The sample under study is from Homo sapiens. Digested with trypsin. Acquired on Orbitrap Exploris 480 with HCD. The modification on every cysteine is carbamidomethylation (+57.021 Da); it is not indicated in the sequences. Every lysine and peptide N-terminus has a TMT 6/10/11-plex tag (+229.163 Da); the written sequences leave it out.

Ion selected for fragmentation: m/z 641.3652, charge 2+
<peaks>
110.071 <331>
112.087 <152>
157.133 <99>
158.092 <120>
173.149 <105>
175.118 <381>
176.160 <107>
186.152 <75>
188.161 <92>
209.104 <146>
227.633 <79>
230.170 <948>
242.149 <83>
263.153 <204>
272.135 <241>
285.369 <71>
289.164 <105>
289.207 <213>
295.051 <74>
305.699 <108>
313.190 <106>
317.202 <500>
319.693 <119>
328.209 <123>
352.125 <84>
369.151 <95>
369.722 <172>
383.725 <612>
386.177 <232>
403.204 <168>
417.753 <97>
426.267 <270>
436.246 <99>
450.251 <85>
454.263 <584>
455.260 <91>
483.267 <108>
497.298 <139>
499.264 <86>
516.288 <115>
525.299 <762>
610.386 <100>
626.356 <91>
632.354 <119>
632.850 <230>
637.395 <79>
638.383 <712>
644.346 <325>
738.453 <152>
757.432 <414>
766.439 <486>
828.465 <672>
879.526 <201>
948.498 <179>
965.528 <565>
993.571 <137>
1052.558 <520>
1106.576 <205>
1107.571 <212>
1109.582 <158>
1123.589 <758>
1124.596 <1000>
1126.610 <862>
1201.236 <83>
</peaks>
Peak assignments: y1 (175.118), y2 (289.164), y3 (403.204), y4 (516.288), y5 (644.346), y6 (757.432), y7 (828.465), y8 (965.528), y8^2 (483.267), b1 (317.202), b2 (454.263), b3 (525.299), b4 (638.383), b4^2 (319.693), b5 (766.439), b5^2 (383.725), b6 (879.526), b7 (993.571), y1-NH3 (158.092), y2-NH3 (272.135), y3-NH3 (386.177), y4-NH3 (499.264), y8-NH3 (948.498), b2-H2O (436.246), a1 (289.207), a2 (426.267), a3 (497.298), a4 (610.386), precursor-H2O^2 (632.354), precursor-NH3^2 (632.850), internal-HA (209.104), internal-LQ (242.149), internal-ALQ (313.190), H immonium (110.071), R-NH3 immonium (112.087), whole tag (230.170)
Shortlist:
1. SHALQLNNR, confident, 99%
Elemental formula: C51[13C]4H93N18[15N]O16 | Calculated mass: 1280.7152 Da | Mass error: +0.5 ppm | Share of listed intensity explained: 65% | Measured neutral mass: 1280.716 Da | Residues whose order the peaks leave open: none